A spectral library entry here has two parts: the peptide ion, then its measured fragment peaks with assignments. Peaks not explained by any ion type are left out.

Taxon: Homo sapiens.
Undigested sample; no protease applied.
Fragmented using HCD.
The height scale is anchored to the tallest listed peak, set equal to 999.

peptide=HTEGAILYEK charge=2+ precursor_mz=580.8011
110.071 999 H immonium
129.103 287 y1-H2O
130.087 213 y1-NH3
136.077 513 Y immonium
147.114 318 y1
239.116 452 b2
258.145 123 y2-H2O
439.222 207 y3
552.310 247 y4
571.791 683 parent-H2O++
572.302 330 parent-NH3++
591.292 183 b6-H2O
609.302 389 b6
722.390 251 b7
793.443 151 y7
922.487 238 y8
1014.493 155 b9
1023.548 434 y9
Conf.: secure, 99%

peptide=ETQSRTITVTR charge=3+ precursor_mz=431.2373
173.129 116 int(TV-CO)
175.120 338 y1
201.123 77 int(TV)
203.102 124 a2
213.087 161 b2-H2O
259.140 105 y2-NH3
276.167 171 y2
375.235 256 y3
423.764 101 y7++
458.270 106 y4-H2O
467.278 679 y8++
476.282 999 y4
522.794 375 y9-NH3++
531.307 558 y9++
581.829 161 y10++
584.276 81 b5-H2O
589.367 90 y5
685.332 225 b6-H2O
690.419 157 y6
Conf.: secure, 99%

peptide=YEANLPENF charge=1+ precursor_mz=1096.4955
120.082 29 F immonium
136.076 240 Y immonium
166.086 106 y1
265.118 168 a2
280.129 553 y2
293.113 636 b2
299.170 145 int(ANL)
315.130 209 int(EAN)
341.146 463 int(PEN)
364.151 256 b3
391.165 78 y3-H2O
428.213 75 int(EANL)
478.194 223 b4
488.219 132 y4-H2O
489.196 148 y4-NH3
506.224 999 y4
563.286 185 a5
591.280 168 b5
619.310 90 y5
Conf.: secure, 99%

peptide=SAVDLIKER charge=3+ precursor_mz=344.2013
131.082 999 a2
143.118 448 int(AV-CO)
158.092 43 y1-NH3
159.076 207 b2
171.113 140 int(AV)
175.119 481 y1
187.108 145 int(VD-CO)
199.181 183 int(LI-CO)
201.124 332 int(DL-CO)
215.103 200 int(VD)
227.175 34 int(LI)
229.120 122 int(DL)
240.134 37 b3-H2O
242.185 41 int(IK)
258.146 51 b3
273.174 57 y4++
286.140 203 int(AVD)
304.163 172 y2
328.186 107 int(VDL)
329.717 168 y5++
387.230 279 y6++
415.230 101 y3-NH3
432.257 828 y3
436.764 81 y7++
528.313 42 y4-NH3
545.341 779 y4
641.392 40 y5-NH3
658.423 539 y5
756.427 61 y6-NH3
773.452 932 y6
Conf.: secure, 99%

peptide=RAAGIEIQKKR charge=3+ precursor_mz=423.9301
175.119 362 y1
271.674 101 y4-NH3++
303.214 180 y2
336.729 136 y5++
356.204 507 b4
392.248 78 y6-H2O++
417.930 96 parent-H2O+++
418.256 196 parent-NH3+++
431.311 366 y3
441.294 210 a5
469.289 558 b5
541.361 63 y4-H2O
542.339 169 y4-NH3
559.368 609 y4
570.337 192 a6
598.330 999 b6
672.458 326 y5
783.477 76 y6-H2O
801.494 112 y6
839.467 78 b8
Conf.: secure, 99%

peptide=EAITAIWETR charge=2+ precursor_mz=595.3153
173.091 155 a2
201.087 330 b2
276.165 148 y2
379.201 145 y6-H2O++
405.211 139 y3
591.286 579 y4
704.376 439 y5
775.407 487 y6
876.457 999 y7
989.541 183 y8
Conf.: secure, 99%